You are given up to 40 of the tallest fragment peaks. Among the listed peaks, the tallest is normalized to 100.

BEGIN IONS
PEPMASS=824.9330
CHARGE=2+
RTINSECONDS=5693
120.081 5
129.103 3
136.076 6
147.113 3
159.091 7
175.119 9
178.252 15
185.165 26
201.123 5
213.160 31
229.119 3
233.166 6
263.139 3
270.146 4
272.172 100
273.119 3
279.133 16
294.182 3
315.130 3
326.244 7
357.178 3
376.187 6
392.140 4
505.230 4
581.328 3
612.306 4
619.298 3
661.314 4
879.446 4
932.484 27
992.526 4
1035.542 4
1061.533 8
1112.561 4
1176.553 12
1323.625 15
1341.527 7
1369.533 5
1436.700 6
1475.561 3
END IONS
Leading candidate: VIIFDEPTAYLDPR
Match confidence: 0.99
Other contenders: none
Modified residues: none; Formula: C77H117N17O23; Calculated mass: 1647.8508 Da; Mass error: +0.4 ppm; Intensity explained: 70%; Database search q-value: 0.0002; Neutral mass: 1647.851 Da
Identified fragments:
  272.172 y(2)
  213.160 b(2)
  932.484 y(8)
  185.165 a(2)
  1323.625 y(11)
  1176.553 y(10)
  175.119 y(1)
  1061.533 y(9)
  326.244 b(3)
  1436.700 y(12)
  136.076 immonium Y
  376.187 internal-IFD
  120.081 immonium F
  201.123 internal-LD-CO
  505.230 internal-IFDE
  270.146 internal-PTA
  229.119 internal-LD

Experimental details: Sampled organism(s): Moorella thermoacetica ATCC 39073. The sample: strain: ATCC 39073. Digestion: trypsin. MS instrument: Orbitrap Fusion Lumos | fragmentation: HCD.